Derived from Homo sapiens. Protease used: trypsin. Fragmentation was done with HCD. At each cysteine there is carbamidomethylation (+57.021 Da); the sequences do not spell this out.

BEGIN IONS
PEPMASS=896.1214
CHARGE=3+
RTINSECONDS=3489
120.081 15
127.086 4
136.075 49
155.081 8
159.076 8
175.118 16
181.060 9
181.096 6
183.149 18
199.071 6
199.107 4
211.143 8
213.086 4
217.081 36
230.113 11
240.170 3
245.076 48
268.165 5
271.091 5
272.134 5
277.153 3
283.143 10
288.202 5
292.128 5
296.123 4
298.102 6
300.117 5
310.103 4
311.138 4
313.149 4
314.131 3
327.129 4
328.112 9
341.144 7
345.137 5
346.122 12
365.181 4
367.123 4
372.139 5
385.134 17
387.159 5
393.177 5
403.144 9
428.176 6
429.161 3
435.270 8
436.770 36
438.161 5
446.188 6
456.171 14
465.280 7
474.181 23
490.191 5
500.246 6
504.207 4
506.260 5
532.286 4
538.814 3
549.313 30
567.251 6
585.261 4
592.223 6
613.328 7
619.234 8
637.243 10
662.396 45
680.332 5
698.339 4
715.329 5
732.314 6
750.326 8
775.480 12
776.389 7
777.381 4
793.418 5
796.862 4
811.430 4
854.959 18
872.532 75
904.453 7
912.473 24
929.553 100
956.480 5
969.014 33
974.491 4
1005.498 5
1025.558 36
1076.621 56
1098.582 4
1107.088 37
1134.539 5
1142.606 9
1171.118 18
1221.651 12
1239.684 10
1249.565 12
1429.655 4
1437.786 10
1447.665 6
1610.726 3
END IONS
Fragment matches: 120.081 [imm(F)], 127.086 [GP-CO internal], 136.075 [imm(Y)], 155.081 [GP internal], 159.076 [TG internal], 175.118 [y1], 181.096 [PT-H2O internal], 183.149 [PI-CO internal], 199.107 [PT internal], 211.143 [PI internal], 213.086 [DP internal], 217.081 [a2], 230.113 [TGA internal], 245.076 [b2], 268.165 [GPI internal], 272.134 [DR internal], 277.153 [YL internal], 283.143 [YF-CO internal], 288.202 [y2], 292.128 [GAY internal], 296.123 [DPT-H2O internal], 311.138 [YF internal], 314.131 [DPT internal], 328.112 [b3-H2O], 346.122 [b3], 385.134 [b4-H2O], 387.159 [DRD internal], 393.177 [TGAY internal], 403.144 [b4], 435.270 [y3], 436.770 [y7^2], 446.188 [a5], 456.171 [b5-H2O], 465.280 [y8^2], 474.181 [b5], 500.246 [IDRD internal], 532.286 [y4-NH3], 538.814 [y9^2], 549.313 [y4], 619.234 [b6-H2O], 637.243 [b6], 662.396 [y5], 715.329 [b13-H2O^2], 732.314 [b7-H2O], 750.326 [b7], 775.480 [y6], 796.862 [b14-H2O^2], 854.959 [y14^2], 872.532 [y7], 912.473 [y15^2], 929.553 [y8], 969.014 [y16^2], 1025.558 [y17^2], 1076.621 [y9], 1098.582 [y18-NH3^2], 1107.088 [y18^2], 1134.539 [b10], 1142.606 [y19^2], 1171.118 [y20^2], 1221.651 [y21^2], 1239.684 [y10], 1249.565 [b11], 1429.655 [b13-H2O], 1437.786 [y12], 1447.665 [b13], 1610.726 [b14]
Putative peptide: DETGAYLIDRDPTYFGPILNFLR, very strong
Modified residues: none
Calculated monoisotopic mass: 2685.3439 Da
Precursor mass error: -0.6 ppm
Matched intensity: 86%
Observed mass: 2685.342 Da